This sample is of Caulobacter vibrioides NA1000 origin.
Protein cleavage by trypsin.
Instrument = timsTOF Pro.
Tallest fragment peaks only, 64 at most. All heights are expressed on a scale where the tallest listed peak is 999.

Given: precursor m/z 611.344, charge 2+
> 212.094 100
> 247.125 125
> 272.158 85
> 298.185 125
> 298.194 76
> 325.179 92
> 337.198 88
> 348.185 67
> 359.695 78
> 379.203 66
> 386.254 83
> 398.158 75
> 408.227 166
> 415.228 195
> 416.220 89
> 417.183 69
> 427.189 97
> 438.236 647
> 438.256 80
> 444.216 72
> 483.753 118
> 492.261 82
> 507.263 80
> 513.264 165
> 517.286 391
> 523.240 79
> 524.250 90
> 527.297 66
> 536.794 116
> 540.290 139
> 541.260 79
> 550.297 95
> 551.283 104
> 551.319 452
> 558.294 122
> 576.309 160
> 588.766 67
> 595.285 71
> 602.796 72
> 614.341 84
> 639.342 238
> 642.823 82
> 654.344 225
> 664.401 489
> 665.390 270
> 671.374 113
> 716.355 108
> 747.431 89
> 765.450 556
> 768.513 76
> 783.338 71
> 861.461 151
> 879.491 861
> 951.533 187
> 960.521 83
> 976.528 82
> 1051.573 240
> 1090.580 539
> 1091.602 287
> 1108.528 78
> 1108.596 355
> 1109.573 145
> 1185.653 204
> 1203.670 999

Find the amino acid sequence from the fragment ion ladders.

A neutral mass of 1220.673 Da follows from the precursor at m/z 611.344 with charge 2+.

y series | from C-terminus | start H2O + H+ (19.018):
y? 438.236: +419.218 = an unread stretch
y? 551.319: +113.083 = L/I
y? 664.401: +113.082 = L/I
y? 765.450: +101.049 = T
y? 879.491: +114.041 = N
y? 1051.573: +172.082 = a gap consistent with A + T
y? 1108.596: +57.023 = G
End of the y ladder to MH+: 113.08 = L/I

b series read N-terminus first; origin at a proton (1.007):
b? 272.158: +271.151 = an unread stretch
b? 558.294: +286.136 = an unread stretch
b? 671.374: +113.080 = L/I

Joining the ladders at b 272.158 and y 1051.573: 101.04 = T
Joining the ladders at b 272.158 and y 879.491: 71.04 = A

Putting the steps together: LGTANTLL[419.218 Da]. This is not a full sequence. I and L are not distinguished.

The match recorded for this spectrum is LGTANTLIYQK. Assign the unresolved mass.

419.218: YQK, 419.217 by calculation
Whole peptide: calculated 1220.676 Da, measured 1220.673.

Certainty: high, 99%
Annotation: 272.158 = b3, 438.236 = y3, 517.286 = y9-H2O++, 541.260 = b6-NH3, 551.319 = y4, 558.294 = b6, 654.344 = b7-NH3, 664.401 = y5, 671.374 = b7, 747.431 = y6-H2O, 765.450 = y6, 879.491 = y7, 1051.573 = y9, 1090.580 = y10-H2O, 1108.596 = y10